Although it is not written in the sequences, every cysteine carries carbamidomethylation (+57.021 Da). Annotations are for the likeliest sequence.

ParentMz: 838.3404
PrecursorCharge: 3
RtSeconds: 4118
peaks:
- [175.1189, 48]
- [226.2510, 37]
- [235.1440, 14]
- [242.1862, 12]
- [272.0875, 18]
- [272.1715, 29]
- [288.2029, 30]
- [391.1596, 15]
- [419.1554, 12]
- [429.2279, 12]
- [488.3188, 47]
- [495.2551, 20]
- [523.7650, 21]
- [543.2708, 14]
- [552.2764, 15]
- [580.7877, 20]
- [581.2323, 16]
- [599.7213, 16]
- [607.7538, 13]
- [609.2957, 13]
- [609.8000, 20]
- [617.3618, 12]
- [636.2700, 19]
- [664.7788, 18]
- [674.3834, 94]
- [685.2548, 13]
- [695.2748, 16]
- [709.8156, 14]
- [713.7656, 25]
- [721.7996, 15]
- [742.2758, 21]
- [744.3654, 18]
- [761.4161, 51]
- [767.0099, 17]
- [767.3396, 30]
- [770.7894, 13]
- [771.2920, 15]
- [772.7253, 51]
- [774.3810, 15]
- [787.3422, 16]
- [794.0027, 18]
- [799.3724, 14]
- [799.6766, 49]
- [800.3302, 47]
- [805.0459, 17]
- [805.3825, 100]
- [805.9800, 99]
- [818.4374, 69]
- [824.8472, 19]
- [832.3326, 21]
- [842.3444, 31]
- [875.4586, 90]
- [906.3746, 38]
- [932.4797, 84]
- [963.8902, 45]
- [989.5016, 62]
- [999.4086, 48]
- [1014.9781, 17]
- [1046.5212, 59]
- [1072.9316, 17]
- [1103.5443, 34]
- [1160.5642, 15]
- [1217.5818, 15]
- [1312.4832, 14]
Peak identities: 175.1189 = y1 +R, 288.2029 = y2 +L, 488.3188 = y4 +SI, 617.3618 = y5 +E, 674.3834 = y6 +G, 761.4161 = y7 +S, 818.4374 = y8 +G, 875.4586 = y9 +G, 932.4797 = y10 +G, 989.5016 = y11 +G, 495.2551 = y11 2+, 1046.5212 = y12 +G, 523.7650 = y12 2+, 1103.5443 = y13 +G, 552.2764 = y13 2+, 1160.5642 = y14 +G, 580.7877 = y14 2+, 1217.5818 = y15 +G, 609.2957 = y15 2+, 242.1862 = b2 +KI, 581.2323 = b5 +S(ph)GD, 695.2748 = b7 +GG, 842.3444 = b8 +F, 429.2279 = y9-H2O 2+, 543.2708 = y13-H2O 2+, 787.3422 = y19-H3PO4 2+, 744.3654 = b8-H3PO4, 599.7213 = b12-H3PO4 2+, 1312.4832 = b14-H3PO4, 685.2548 = b15-H3PO4 2+, 713.7656 = b16-H3PO4 2+, 742.2758 = b17-H3PO4 2+, 770.7894 = b18-H3PO4 2+, 832.3326 = precursor-H2O 3+, 609.8000 = y15 2+ isotope, 771.2920 = b18-H3PO4 2+ isotope
Peptide: KIS(ph)GDGGFGS(ph)DDGGGGGGGGSGESILR [very high, 99%]
Chemical formula: C94H151N31O46P2 | Calculated monoisotopic mass: 2511.9905 Da | Precursor mass error: +3.5 ppm | Matched intensity: 56% | Bonds covered: 18 of 26

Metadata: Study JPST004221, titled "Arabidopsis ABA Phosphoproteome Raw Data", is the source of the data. Source organism: Arabidopsis thaliana. Proteins were proteolysed with trypsin. The fragmentation method was HCD, and the measurements were made on Q Exactive.